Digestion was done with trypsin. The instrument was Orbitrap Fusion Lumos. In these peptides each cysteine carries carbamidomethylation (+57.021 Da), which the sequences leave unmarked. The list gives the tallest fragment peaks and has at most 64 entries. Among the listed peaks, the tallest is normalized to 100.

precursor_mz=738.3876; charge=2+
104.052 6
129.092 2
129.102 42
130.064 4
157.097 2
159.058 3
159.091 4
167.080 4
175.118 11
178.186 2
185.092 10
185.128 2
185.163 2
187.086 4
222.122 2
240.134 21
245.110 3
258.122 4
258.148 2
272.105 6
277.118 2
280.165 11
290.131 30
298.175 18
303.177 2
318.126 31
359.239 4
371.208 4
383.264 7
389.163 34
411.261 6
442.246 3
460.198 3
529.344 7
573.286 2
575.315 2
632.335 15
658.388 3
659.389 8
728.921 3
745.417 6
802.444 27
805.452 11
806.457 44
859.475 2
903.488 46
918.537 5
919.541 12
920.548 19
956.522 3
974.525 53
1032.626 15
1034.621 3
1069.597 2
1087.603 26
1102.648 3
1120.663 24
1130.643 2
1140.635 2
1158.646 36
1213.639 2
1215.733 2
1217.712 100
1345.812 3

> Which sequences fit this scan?
MWALATGLGSEAIR (almost certain)

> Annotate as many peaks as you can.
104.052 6 imm M
129.092 2 ?
129.102 42 ?
130.064 4 ?
157.097 2 ?
159.058 3 ?
159.091 4 imm W
167.080 4 ?
175.118 11 y1
178.186 2 ?
185.092 10 ?
185.128 2 internal AL
185.163 2 ?
187.086 4 ?
222.122 2 ?
240.134 21 ?
245.110 3 ?
258.122 4 internal WA
258.148 2 ?
272.105 6 ?
277.118 2 ?
280.165 11 ?
290.131 30 a2
298.175 18 ?
303.177 2 ?
318.126 31 b2
359.239 4 y3
371.208 4 internal WAL
383.264 7 ?
389.163 34 b3
411.261 6 ?
442.246 3 internal WALA
460.198 3 ?
529.344 7 ?
573.286 2 b5
575.315 2 y5
632.335 15 y6
658.388 3 ?
659.389 8 ?
728.921 3 ?
745.417 6 y7
802.444 27 y8
805.452 11 ?
806.457 44 ?
859.475 2 ?
903.488 46 y9
918.537 5 ?
919.541 12 ?
920.548 19 ?
956.522 3 y10-H2O
974.525 53 y10
1032.626 15 ?
1034.621 3 ?
1069.597 2 y11-H2O
1087.603 26 y11
1102.648 3 ?
1120.663 24 ?
1130.643 2 ?
1140.635 2 y12-H2O
1158.646 36 y12
1213.639 2 ?
1215.733 2 ?
1217.712 100 ?
1345.812 3 ?

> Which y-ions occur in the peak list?
y1, y3, y5, y6, y7, y8, y9, y10, y11 and y12.

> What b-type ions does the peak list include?
b2, b3 and b5.

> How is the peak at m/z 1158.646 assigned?
m/z 1158.646 = y12; the last 12 residues (ALATGLGSEAIR), charge 1+.